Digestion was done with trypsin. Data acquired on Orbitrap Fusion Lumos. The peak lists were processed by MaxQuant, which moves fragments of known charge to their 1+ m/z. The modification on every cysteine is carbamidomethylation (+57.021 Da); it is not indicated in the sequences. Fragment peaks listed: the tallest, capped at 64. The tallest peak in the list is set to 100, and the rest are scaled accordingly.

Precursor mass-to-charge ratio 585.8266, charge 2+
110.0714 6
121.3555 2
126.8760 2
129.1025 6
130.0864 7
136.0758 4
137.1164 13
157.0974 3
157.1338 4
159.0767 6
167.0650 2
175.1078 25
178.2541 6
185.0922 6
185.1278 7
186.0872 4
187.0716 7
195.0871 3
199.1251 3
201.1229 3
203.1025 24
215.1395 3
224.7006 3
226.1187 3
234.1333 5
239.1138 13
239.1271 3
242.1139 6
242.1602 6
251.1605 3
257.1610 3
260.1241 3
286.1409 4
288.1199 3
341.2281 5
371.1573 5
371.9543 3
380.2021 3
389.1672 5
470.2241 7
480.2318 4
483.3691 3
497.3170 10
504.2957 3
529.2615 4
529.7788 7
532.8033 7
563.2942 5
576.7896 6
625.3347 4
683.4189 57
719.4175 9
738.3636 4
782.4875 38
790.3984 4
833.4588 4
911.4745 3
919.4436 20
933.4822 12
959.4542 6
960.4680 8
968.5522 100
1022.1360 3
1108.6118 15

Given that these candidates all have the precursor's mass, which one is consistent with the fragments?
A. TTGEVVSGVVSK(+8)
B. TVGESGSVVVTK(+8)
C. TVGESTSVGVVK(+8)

Candidate A. Match counts for b and y ions: 9 for A, 1 for B and 1 for C.

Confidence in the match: confident, 99%
Matched peaks: 129.10 (internal-GV-CO), 137.12 (y1-H2O), 157.10 (internal-GV), 159.08 (internal-TG), 175.11 (a2), 185.09 (b2-H2O), 187.07 (internal-GE), 203.10 (b2), 242.11 (b3-H2O), 242.16 (y2), 260.12 (b3), 286.14 (internal-GEV), 288.12 (internal-TGE), 341.23 (y3), 371.16 (b4-H2O), 389.17 (b4), 470.22 (b5-H2O), 497.32 (y5), 683.42 (y7), 782.49 (y8), 968.55 (y10)